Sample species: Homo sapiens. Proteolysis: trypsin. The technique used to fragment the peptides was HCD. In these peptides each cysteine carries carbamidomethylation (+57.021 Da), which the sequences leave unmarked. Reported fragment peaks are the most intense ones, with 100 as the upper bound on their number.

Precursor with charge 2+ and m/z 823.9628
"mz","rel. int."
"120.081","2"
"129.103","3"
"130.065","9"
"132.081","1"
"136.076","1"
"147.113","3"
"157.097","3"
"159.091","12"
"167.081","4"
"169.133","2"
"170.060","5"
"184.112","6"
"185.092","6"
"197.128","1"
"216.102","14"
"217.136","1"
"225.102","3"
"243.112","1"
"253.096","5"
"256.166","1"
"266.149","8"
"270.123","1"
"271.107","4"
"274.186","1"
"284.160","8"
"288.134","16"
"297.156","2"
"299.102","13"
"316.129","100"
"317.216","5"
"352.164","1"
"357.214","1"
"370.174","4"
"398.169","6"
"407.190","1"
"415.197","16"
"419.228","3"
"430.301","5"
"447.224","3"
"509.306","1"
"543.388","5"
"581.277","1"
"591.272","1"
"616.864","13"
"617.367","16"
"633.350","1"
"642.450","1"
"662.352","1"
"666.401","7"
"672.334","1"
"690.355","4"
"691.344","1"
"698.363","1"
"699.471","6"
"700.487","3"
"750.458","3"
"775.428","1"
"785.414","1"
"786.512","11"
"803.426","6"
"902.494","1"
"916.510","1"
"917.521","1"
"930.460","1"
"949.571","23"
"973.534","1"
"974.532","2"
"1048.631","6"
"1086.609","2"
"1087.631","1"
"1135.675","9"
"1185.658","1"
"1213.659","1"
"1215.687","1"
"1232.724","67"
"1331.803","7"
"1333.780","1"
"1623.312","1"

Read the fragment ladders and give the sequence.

The precursor at m/z 823.9628 with charge 2+ has a neutral mass of 1645.911 Da.

In the y series, reading runs from the C-terminus and begins at water plus a proton (19.018):
y1 147.113: +128.095 = K
y3 317.216: +170.103 = possibly A + V, or G + L/I
y4 430.301: +113.085 = L/I
y5 543.388: +113.087 = L/I
y6 642.450: +99.062 = V
y7 699.471: +57.021 = G
y8 786.512: +87.041 = S
y9 949.571: +163.059 = Y
y10 1048.631: +99.060 = V
y11 1135.675: +87.044 = S
y12 1232.724: +97.049 = P
y13 1331.803: +99.079 = V
MH+ - last y ion: 315.12 = possibly E + W

With a proton (1.007) as the starting point, the b ladder from the N-terminus reads:
b2 316.129: +315.122 = possibly E + W
b3 415.197: +99.068 = V
b ion 698.363: +283.166 = an open gap

Together the steps give <315.122>VPSVYSGVLL<170.103>K, with each open stretch written as its mass. Leu and Ile weigh the same, so both are written L.

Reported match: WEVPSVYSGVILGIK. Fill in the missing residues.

Gap 315.122 -> WE (315.122)
Gap 170.103 -> GI (170.106)
Total: 1645.908 Da calculated, 1645.911 Da from the precursor.

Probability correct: 99%
What each peak is:
129.103 y1-H2O
136.076 Imm-Y
147.113 y1
157.097 internal GV
159.091 Imm-W
167.081 internal PS-H2O
169.133 internal VP-CO
185.092 internal PS
197.128 internal VP
266.149 internal VPS-H2O
284.160 internal VPS
288.134 a2
316.129 b2
317.216 y3
357.214 internal SGVI
407.190 internal VYSG
415.197 b3
430.301 y4
447.224 internal PSVY
543.388 y5
581.277 b5-H2O
616.864 y12++
617.367 y12++ isotope
642.450 y6
666.401 y13++
698.363 b6
699.471 y7
786.512 y8
949.571 y9
1048.631 y10
1135.675 y11
1215.687 y12-NH3
1232.724 y12
1331.803 y13